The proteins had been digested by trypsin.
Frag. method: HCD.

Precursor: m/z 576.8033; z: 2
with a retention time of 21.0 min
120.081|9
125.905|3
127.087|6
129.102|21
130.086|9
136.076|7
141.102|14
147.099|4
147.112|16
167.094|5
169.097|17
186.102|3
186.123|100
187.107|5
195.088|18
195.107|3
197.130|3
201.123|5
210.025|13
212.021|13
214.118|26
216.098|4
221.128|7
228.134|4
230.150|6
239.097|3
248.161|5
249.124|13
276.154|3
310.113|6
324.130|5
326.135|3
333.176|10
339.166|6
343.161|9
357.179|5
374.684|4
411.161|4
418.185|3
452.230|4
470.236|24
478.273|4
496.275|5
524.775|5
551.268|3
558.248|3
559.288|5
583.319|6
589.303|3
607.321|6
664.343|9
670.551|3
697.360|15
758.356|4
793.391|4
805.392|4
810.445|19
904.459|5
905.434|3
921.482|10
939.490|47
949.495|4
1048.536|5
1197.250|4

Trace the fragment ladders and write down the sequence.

In neutral form, the 2+ precursor at m/z 576.8033 has a mass of 1151.592 Da.

y ladder as read from the C-terminus, with water plus a proton (19.018) as the base:
y1 147.112: +128.094 = K
y2 276.154: +129.042 = E
y3 333.176: +57.022 = G
y4 470.236: +137.060 = H
y5 583.319: +113.083 = L/I
y6 697.360: +114.041 = N
y7 810.445: +113.085 = L/I
y8 939.490: +129.045 = E
Between the last y ion and the whole peptide (MH+): 213.11 = possibly G + R, or N + V

The b ions, taken from the N-terminus, build up from a proton (1.007):
b2 214.118: +213.111 = possibly G + R, or N + V
b3 343.161: +129.043 = E

These steps get as far as {213.111}ELNLHGEK, leaving the gaps open. I and L are not distinguished.

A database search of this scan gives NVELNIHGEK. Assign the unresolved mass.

213.111 Da is NV, whose residues add up to 213.111.
Total: 1151.593 Da calculated, 1151.592 Da from the precursor.

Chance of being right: 0.99
Fragment matches: 186.123 (a2) | 939.490 (y8) | 214.118 (b2) | 470.236 (y4) | 129.102 (y1-H2O) | 810.445 (y7) | 195.088 (int(HG)) | 147.112 (y1) | 697.360 (y6) | 921.482 (y8-H2O) | 333.176 (y3) | 343.161 (b3) | 130.086 (y1-NH3) | 583.319 (y5) | 339.166 (int(ELN-H2O)) | 357.179 (int(ELN)) | 324.130 (int(HGE)) | 167.094 (int(HG-CO)) | 478.273 (int(LNIH)) | 228.134 (int(LN)) | 276.154 (y2) | 326.135 (b3-NH3)